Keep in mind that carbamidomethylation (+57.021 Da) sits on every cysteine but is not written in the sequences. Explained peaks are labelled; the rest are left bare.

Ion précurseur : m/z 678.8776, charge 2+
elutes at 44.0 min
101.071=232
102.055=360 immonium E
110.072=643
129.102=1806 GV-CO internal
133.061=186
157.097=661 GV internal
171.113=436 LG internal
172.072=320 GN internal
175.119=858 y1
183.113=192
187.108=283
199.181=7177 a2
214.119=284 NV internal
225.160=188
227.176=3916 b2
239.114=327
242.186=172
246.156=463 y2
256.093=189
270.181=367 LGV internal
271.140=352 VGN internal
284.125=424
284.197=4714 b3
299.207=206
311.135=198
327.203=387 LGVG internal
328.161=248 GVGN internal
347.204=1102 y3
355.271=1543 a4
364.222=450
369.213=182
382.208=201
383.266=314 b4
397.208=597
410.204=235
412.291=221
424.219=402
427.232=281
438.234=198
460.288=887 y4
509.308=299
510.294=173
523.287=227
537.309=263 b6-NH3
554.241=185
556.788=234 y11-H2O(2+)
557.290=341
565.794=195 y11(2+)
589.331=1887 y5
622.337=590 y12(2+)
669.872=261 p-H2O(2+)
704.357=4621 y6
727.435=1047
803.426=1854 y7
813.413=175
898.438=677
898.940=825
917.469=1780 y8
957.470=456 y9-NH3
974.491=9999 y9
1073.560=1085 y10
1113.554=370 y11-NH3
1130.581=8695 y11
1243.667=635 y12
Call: ILGVGNVDEITAR (99%)
Calculated mass: 1355.7409 Da; Precursor error: -0.2 ppm; Intensity explained: 86%; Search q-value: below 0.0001; Protein match: Adenylate kinase (adk, Q0KE20); Position in protein: 203-215; Species: Cupriavidus necator

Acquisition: Source organism: Cupriavidus necator H16. The sample: strain: H16 (DSM 428); genome: GCA_000009285.2; material: whole cells; setting: chemostat steady state; medium: minimal medium, ammonium limitation (fructose carbon source); dilution rate: 0.25 per hour. Enzymatic digestion was performed using trypsin. Peptides were fragmented with HCD and the spectra were recorded on Q Exactive HF.